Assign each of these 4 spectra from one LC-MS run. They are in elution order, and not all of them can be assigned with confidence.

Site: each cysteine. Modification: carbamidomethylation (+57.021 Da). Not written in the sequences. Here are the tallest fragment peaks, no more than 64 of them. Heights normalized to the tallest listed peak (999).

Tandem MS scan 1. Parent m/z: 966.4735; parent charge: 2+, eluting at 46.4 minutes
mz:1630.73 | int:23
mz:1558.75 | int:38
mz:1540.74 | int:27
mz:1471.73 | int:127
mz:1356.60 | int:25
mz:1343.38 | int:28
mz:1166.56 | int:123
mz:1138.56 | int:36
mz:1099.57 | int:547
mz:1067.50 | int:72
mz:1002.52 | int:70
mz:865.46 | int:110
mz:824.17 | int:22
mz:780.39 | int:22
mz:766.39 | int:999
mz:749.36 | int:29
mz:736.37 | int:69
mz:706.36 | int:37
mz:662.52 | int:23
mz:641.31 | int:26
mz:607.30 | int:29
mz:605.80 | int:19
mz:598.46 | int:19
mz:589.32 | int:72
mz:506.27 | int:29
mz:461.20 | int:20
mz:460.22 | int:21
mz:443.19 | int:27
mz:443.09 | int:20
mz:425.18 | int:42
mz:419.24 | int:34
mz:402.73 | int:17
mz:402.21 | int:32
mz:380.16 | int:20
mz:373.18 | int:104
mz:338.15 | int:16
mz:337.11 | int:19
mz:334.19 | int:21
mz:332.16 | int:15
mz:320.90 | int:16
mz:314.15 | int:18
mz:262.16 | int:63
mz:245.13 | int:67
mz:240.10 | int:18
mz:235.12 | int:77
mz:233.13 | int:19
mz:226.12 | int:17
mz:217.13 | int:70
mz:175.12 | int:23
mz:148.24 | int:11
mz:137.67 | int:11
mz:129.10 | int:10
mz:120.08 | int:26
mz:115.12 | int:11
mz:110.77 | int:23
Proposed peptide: GSASASPFQPHVPYSPFR
How sure: high
Elemental formula: C89H126N24O25
Precursor error: -0.1 ppm
Matched intensity: 82%
Precursor neutral mass: 1930.932 Da
Stretches of unproven order: G1-S6, P7-Q9, P13-Y14, P16-F17
Fragment annotation: 120.08 [imm(F)], 175.12 [y1], 217.13 [internal PF-CO], 226.12 [internal QP], 235.12 [internal PH], 245.13 [internal PF], 334.19 [internal PHV], 373.18 [internal PFQ], 402.21 [y3-NH3], 419.24 [y3], 443.19 [b6-H2O], 460.22 [internal SPFQ], 461.20 [b6], 506.27 [y4], 605.80 [y10-NH3 2+], 607.30 [internal PFQPH], 706.36 [internal PFQPHV], 736.37 [y12 2+], 749.36 [y6-NH3], 766.39 [y6], 865.46 [y7], 1002.52 [y8], 1067.50 [b11], 1099.57 [y9], 1138.56 [a12], 1166.56 [b12], 1471.73 [y12], 1540.74 [y13-H2O]

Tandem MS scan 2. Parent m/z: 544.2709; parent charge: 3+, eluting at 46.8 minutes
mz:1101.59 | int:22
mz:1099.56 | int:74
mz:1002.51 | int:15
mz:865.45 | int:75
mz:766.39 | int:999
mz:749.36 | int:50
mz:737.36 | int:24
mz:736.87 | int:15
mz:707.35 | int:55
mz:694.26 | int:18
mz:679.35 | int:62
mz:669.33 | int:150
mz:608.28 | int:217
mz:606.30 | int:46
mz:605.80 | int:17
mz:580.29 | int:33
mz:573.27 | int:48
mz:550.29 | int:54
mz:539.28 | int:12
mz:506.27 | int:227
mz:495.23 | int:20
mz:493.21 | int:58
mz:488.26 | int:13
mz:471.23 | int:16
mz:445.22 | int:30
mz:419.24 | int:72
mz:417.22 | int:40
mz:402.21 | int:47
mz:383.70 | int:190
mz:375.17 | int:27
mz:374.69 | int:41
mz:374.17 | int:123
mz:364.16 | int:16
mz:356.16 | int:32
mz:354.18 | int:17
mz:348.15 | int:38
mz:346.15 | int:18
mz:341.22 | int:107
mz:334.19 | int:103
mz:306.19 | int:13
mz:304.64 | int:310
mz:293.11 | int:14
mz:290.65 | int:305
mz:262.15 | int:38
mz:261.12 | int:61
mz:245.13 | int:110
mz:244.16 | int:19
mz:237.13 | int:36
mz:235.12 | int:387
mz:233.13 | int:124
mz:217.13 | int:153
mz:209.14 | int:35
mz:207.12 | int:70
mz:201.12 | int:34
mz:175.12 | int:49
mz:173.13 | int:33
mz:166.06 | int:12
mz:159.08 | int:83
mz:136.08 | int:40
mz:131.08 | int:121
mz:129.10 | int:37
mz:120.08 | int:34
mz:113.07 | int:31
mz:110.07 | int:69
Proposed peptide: ASPFQ[Deamidated]PHVPYSPFR
How sure: very high
Elemental formula: C78H107N19O20
Precursor error: -1.9 ppm
Matched intensity: 71%
Precursor neutral mass: 1629.791 Da
Stretches of unproven order: A1-S2, P3-Q5, P12-F13
Fragment annotation: 110.07 [imm(H)], 120.08 [imm(F)], 131.08 [a2], 136.08 [imm(Y)], 159.08 [b2], 175.12 [y1], 207.12 [internal PH-CO], 209.14 [internal HV-CO], 233.13 [internal PY-CO], 235.12 [internal PH], 237.13 [internal HV], 245.13 [y4-NH3 2+], 261.12 [internal PY], 334.19 [internal PHV], 348.15 [internal PYS], 374.17 [internal PFQ[Deamidated]], 374.69 [y6-H2O 2+], 375.17 [b7-NH3 2+], 383.70 [y6 2+], 402.21 [y3-NH3], 419.24 [y3], 488.26 [y4-H2O], 495.23 [internal YSPF], 506.27 [y4], 550.29 [y9 2+], 605.80 [y10-H2O 2+], 606.30 [y10-NH3 2+], 608.28 [internal PFQ[Deamidated]PH], 669.33 [y5], 707.35 [internal PFQ[Deamidated]PHV], 736.87 [y12 2+], 749.36 [y6-NH3], 766.39 [y6], 865.45 [y7], 1002.51 [y8], 1099.56 [y9]

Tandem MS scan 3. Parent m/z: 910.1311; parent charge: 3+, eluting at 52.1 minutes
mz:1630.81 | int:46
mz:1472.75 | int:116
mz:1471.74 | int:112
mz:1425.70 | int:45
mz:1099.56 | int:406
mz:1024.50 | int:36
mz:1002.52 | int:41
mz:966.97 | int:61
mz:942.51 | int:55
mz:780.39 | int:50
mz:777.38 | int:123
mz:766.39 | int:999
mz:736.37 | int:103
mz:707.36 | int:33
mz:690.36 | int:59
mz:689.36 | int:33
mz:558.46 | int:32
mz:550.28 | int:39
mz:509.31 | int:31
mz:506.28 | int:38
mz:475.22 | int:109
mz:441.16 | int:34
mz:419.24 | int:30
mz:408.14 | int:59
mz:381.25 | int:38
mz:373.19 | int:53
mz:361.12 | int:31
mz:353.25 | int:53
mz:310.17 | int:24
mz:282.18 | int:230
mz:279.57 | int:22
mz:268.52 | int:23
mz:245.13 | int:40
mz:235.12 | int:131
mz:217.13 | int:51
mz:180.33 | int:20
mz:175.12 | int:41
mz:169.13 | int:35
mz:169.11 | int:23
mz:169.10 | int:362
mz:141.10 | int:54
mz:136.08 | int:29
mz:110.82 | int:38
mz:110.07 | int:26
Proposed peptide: PAIVQSSLGSASASPFQPHVPYSPFR with an M+1 precursor
How sure: moderate
Could also be: PAIVQSSLGSASASPFQ[Deamidated]PHVPYSPFR, very low
Precursor neutral mass: 2727.371 Da (M+1 peak)
Fragment annotation under the best match: 110.07 [imm(H)], 136.08 [imm(Y)], 141.10 [a2], 169.10 [b2], 175.12 [y1], 235.12 [internal PH], 245.13 [y4-NH3 2+], 282.18 [b3], 353.25 [a4], 373.19 [internal PFQ], 381.25 [b4], 419.24 [y3], 506.28 [y4], 509.31 [b5], 550.28 [y9 2+], 736.37 [y12 2+], 766.39 [y6], 1002.52 [y8], 1099.56 [y9], 1471.74 [y12], 1472.75 [y12 iso1]

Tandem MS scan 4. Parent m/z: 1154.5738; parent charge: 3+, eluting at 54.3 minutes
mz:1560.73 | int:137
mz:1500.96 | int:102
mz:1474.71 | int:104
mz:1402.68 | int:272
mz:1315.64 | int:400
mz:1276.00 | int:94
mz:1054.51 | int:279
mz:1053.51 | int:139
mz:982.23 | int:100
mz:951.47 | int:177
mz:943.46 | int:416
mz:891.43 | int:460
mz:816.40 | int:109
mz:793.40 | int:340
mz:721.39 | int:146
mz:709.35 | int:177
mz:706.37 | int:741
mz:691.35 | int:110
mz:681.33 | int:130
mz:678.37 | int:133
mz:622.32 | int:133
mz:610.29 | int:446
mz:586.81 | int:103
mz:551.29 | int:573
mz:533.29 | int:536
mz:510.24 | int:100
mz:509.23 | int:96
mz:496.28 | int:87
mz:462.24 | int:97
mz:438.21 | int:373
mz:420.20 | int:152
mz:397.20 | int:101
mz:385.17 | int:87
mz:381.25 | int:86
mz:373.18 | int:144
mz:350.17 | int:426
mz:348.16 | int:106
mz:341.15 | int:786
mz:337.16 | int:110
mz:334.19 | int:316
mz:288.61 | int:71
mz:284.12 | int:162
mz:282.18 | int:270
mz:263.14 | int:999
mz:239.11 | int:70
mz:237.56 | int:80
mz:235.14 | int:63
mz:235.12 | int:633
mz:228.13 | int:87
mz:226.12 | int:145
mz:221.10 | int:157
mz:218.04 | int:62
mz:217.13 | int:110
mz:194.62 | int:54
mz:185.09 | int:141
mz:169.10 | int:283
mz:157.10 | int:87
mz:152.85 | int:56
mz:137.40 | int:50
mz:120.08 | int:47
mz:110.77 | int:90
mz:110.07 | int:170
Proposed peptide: AQHTLPQDPAIVQSSLGSASASPFQPHVPYSPF
How sure: high
Elemental formula: C157H233N41O48
Precursor error: -1.6 ppm
Matched intensity: 83%
Precursor neutral mass: 3460.700 Da
Stretches of unproven order: A1-H3, P6-D8, P9-I11, V12-S18, S20-A21, P23-Q25, P26-H27, P29-Y30, P32-F33
Fragment annotation: 110.07 [imm(H)], 120.08 [imm(F)], 157.10 [internal SP-CO], 169.10 [internal PA], 185.09 [internal SP], 221.10 [internal HT-H2O], 226.12 [internal PQ], 228.13 [internal VQ], 235.12 [internal PH], 239.11 [internal HT], 263.14 [y2], 282.18 [internal PAI], 284.12 [internal DPA], 334.19 [internal PHV], 337.16 [b3], 341.15 [internal PQD], 348.16 [internal PYS], 350.17 [y3], 373.18 [internal PFQ], 381.25 [internal PAIV], 397.20 [internal DPAI], 420.20 [b4-H2O], 438.21 [b4], 462.24 [internal QPHV], 509.23 [internal PQDPA], 533.29 [b5-H2O], 551.29 [b5], 586.81 [b11 2+], 610.29 [y5], 681.33 [internal PHVPYS], 691.35 [y6-H2O], 706.37 [internal PFQPHV], 709.35 [y6], 816.40 [y15 2+], 891.43 [b8], 943.46 [y8], 1053.51 [y9-H2O], 1054.51 [y9-NH3], 1315.64 [y11], 1402.68 [y12], 1560.73 [y14]

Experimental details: Sample: Homo sapiens. Fragmentation was carried out by HCD.